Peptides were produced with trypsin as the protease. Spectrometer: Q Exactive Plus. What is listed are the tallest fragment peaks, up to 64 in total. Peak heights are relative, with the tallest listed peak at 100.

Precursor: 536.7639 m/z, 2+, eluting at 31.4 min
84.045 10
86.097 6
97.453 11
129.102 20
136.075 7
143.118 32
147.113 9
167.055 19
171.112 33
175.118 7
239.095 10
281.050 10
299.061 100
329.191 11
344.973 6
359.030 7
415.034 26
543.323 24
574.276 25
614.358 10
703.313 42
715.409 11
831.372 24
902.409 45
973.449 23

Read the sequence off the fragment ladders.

Precursor at m/z 536.7639 and 2+, hence neutral mass 1071.513 Da.

y ions in order from the C-terminus, measured from water plus a proton (19.018):
y1 175.118: +156.100 = R
y3 329.191: +154.073 = a gap that may be G + P (this step gives no order)
y5 574.276: +245.085 = a gap that may be M + N (this step gives no order)
y6 703.313: +129.037 = E
y7 831.372: +128.059 = Q
y8 902.409: +71.037 = A
y9 973.449: +71.040 = A
MH+ - last y ion: 99.07 = V

Together the steps give VAAQE[gap 245.085][gap 154.073]R, with each open stretch written as its mass.

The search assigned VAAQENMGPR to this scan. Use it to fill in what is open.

245.085 Da is NM, whose residues add up to 245.083.
154.073 Da is GP, whose residues add up to 154.074.
The whole peptide comes to 1071.513 Da, against 1071.513 measured.

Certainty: very high, 99%
Interpreted peaks: 902.41 (y8), 703.31 (y6), 171.11 (b2), 143.12 (a2), 574.28 (y5), 831.37 (y7), 973.45 (y9), 329.19 (y3), 84.05 (immonium E-H2O), 175.12 (y1)